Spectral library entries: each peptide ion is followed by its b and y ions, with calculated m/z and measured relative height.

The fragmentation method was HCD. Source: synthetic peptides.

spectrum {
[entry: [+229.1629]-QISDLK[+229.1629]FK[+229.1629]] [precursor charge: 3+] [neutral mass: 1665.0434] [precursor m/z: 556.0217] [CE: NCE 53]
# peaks
120.081 [30] (immonium F), 358.229 [1000] (b1), 376.276 [310] (y1), 471.313 [160] (b2), 497.347 [40] (y4++), 523.344 [260] (y2)
558.345 [70] (b3), 598.376 [10] (y6++), 673.372 [420] (b4), 786.456 [60] (b5)
}

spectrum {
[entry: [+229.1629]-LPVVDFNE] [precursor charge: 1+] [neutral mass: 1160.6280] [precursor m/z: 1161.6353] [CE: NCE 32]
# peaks
262.103 [40] (y2), 343.254 [1000] (b1), 409.172 [20] (y3), 440.307 [140] (b2), 524.199 [20] (y4), 539.375 [490] (b3)
623.267 [30] (y5), 638.444 [350] (b4), 753.471 [860] (b5), 819.388 [330] (y7), 900.539 [170] (b6), 1014.582 [170] (b7)
}

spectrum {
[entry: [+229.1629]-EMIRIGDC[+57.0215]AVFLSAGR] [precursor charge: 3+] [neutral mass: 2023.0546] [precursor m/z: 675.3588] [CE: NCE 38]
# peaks
175.119 [1000] (y1), 232.140 [110] (y2), 303.178 [100] (y3), 359.213 [560] (b1), 380.223 [220] (b4++), 390.210 [340] (y4)
465.276 [60] (b6++), 490.253 [530] (b2), 503.294 [310] (y5), 522.789 [980] (b7++), 602.804 [340] (b8++), 603.337 [410] (b3)
638.323 [630] (b9++), 650.362 [780] (y6), 687.857 [730] (b10++), 749.430 [310] (y7), 761.391 [520] (b11++), 817.933 [110] (b12++)
820.468 [290] (y8), 833.432 [130] (y15++), 980.498 [810] (y9), 1095.525 [80] (y10), 1152.547 [360] (y11), 1265.631 [320] (y12)
1275.639 [90] (b9), 1374.707 [80] (b10)
}

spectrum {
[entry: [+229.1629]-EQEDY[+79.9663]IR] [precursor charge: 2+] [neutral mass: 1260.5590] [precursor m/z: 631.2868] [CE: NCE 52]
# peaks
175.119 [1000] (y1), 288.203 [100] (y2), 359.213 [370] (b1), 487.271 [240] (b2), 531.233 [180] (y3), 616.314 [150] (b3)
646.260 [50] (y4), 731.341 [380] (b4)
}

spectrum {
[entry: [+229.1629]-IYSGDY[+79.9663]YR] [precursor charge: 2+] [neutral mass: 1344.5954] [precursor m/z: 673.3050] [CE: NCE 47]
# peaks
175.119 [1000] (y1), 338.182 [170] (y2), 343.254 [600] (b1), 506.318 [200] (b2), 581.212 [370] (y3), 593.350 [80] (b3)
650.371 [90] (b4), 696.239 [30] (y4), 753.260 [50] (y5), 765.398 [460] (b5), 840.292 [60] (y6), 1003.356 [40] (y7)
}

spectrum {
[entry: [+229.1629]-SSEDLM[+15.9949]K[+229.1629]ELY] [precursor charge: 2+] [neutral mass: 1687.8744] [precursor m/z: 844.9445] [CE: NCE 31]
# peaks
317.202 [190] (b1), 404.234 [90] (b2), 533.277 [180] (b3), 633.344 [120] (b7++), 648.304 [1000] (b4), 697.866 [360] (b8++)
754.408 [420] (b9++), 761.388 [280] (b5), 781.466 [250] (y4), 908.423 [60] (b6), 928.501 [40] (y5), 1041.585 [190] (y6)
1156.612 [70] (y7), 1285.655 [50] (y8), 1372.687 [60] (y9)
}

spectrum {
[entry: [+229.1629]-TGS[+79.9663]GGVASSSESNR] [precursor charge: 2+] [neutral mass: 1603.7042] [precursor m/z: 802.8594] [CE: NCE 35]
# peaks
175.119 [750] (y1), 289.162 [90] (y2), 331.218 [380] (b1), 376.194 [700] (y3), 388.239 [290] (b2), 555.238 [80] (b3)
592.269 [110] (y5), 679.301 [190] (y6), 766.333 [390] (y7), 768.349 [250] (b6), 837.370 [400] (y8), 839.386 [180] (b7)
936.438 [130] (y9), 993.460 [180] (y10), 1050.481 [1000] (y11)
}

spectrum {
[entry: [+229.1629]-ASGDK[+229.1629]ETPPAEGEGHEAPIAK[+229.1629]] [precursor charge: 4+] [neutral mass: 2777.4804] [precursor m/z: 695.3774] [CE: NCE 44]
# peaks
301.207 [140] (b1), 329.228 [20] (y4++), 376.276 [560] (y1), 388.239 [70] (b2), 445.261 [50] (b3), 447.313 [930] (y2)
459.276 [180] (b5++), 523.798 [460] (b6++), 560.288 [500] (b4), 560.397 [210] (y3), 574.322 [680] (b7++), 622.848 [100] (b8++)
641.327 [20] (b15+++), 657.450 [1000] (y4), 671.374 [50] (b9++), 684.341 [20] (b16+++), 706.893 [230] (b10++), 728.487 [330] (y5)
771.414 [280] (b11++), 799.925 [180] (b12++), 857.529 [110] (y6), 864.446 [230] (b13++), 892.957 [260] (b14++), 917.546 [50] (b5)
1046.588 [180] (b6), 1147.636 [190] (b7), 1237.674 [20] (y10)
}

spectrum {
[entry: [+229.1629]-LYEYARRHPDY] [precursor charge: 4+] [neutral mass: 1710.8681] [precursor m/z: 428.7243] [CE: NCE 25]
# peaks
182.081 [160] (y1), 297.108 [30] (y2), 343.254 [700] (b1), 359.846 [50] (y8+++), 394.161 [100] (y3), 394.559 [20] (b7+++)
402.860 [10] (y9+++), 440.245 [200] (b8+++), 457.214 [20] (y10+++), 457.733 [190] (y7++), 472.596 [20] (b9+++), 506.318 [460] (b2)
510.939 [1000] (b10+++), 539.265 [870] (y8++), 591.335 [100] (b7++), 603.786 [590] (y9++), 635.360 [100] (b3), 685.318 [20] (y10++)
}

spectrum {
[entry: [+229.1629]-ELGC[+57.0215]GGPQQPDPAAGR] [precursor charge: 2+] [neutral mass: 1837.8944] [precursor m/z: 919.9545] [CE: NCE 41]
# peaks
175.119 [90] (y1), 232.140 [30] (y2), 303.178 [30] (y3), 359.213 [230] (b1), 374.215 [20] (y4), 471.267 [1000] (y5)
529.318 [60] (b3), 683.347 [20] (y7), 689.349 [50] (b4), 746.370 [60] (b5), 803.392 [110] (b6), 1028.503 [30] (b8)
1156.562 [20] (b9), 1368.641 [20] (b11)
}

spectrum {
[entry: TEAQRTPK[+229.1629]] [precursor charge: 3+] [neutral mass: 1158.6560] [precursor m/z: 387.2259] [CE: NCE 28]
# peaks
231.098 [100] (b2), 237.168 [10] (y2++), 365.742 [20] (y4++), 376.276 [20] (y1), 429.772 [90] (y5++), 465.290 [1000] (y6++)
473.328 [70] (y2), 529.811 [250] (y7++), 574.376 [10] (y3)
}

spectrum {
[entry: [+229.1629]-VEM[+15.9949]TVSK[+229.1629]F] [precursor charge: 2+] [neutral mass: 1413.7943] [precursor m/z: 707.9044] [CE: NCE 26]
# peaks
329.239 [900] (b1), 458.281 [740] (b2), 523.344 [250] (y2), 610.376 [630] (y3), 625.365 [1000] (b7++), 709.445 [800] (y4)
805.433 [280] (b5), 810.492 [560] (y5), 957.528 [460] (y6), 1086.570 [660] (y7)
}

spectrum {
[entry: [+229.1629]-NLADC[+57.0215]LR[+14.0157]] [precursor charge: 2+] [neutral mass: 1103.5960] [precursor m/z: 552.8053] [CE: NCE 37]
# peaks
189.135 [760] (y1), 302.219 [60] (y2), 344.213 [410] (b1), 457.297 [290] (b2), 462.249 [960] (y3), 528.334 [280] (b3)
577.276 [80] (y4), 643.361 [1000] (b4), 648.313 [200] (y5), 761.397 [180] (y6), 803.392 [460] (b5), 916.476 [100] (b6)
}

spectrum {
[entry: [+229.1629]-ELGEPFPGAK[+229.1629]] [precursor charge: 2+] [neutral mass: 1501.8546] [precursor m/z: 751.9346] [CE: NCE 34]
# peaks
359.213 [490] (b1), 376.276 [260] (y1), 447.313 [70] (y2), 472.297 [290] (b2), 504.334 [40] (y3), 529.318 [190] (b3)
601.387 [960] (y4), 658.361 [1000] (b4), 748.456 [100] (y5), 755.414 [100] (b5), 845.508 [840] (y6), 902.482 [340] (b6)
974.551 [60] (y7), 1031.572 [210] (y8), 1056.556 [30] (b8), 1127.593 [80] (b9), 1144.656 [150] (y9)
}